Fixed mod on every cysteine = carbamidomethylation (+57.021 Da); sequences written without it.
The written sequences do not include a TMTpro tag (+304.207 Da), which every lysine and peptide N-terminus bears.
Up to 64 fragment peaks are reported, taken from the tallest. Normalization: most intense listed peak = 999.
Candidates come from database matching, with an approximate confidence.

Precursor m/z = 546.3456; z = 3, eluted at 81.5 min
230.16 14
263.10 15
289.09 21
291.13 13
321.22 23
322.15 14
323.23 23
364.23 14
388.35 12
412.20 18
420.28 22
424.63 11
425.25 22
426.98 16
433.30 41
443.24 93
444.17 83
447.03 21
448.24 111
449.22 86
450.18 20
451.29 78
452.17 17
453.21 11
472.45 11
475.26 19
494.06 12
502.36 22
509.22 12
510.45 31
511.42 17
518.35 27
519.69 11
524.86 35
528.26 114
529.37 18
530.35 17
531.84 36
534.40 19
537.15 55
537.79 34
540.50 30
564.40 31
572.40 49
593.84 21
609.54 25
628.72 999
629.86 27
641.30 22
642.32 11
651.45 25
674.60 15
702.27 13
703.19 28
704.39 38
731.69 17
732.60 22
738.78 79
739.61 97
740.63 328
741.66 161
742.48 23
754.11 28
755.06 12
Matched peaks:
451.29 y1
564.40 y2
651.45 y3
609.54 y8^2
420.28 b1
593.84 b8^2
528.26 b7-18^2
452.17 y1 isotope
Rank 1: DRPLTVSLK (good, 90%)
Modifications: only the fixed ones
Chemical formula: C61[13C]14H131N15[15N]4O20
Error: -1.2 ppm
Explained intensity: 10%
Bond coverage: 4 of 8
From protein: G kinase-anchoring protein 1 (GKAP1, Q5VSY0)
Position in protein: 174-182

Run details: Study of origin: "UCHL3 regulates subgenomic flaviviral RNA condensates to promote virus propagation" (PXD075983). Source organism: Homo sapiens. The sample: strain: HEK293; material: streptavidin pulldown of cell lysate; extract: biotinylated proteins (BASU proximity labelling, streptavidin enrichment); mixed conditions: ZIKV sfRNA-BoxB or control RNA motif, Zika virus or mock infection. Proteins were proteolysed with trypsin. MS/MS on Q Exactive HF, fragmentation by CID. Fragment masses are of low resolution, good to about 0.5 m/z.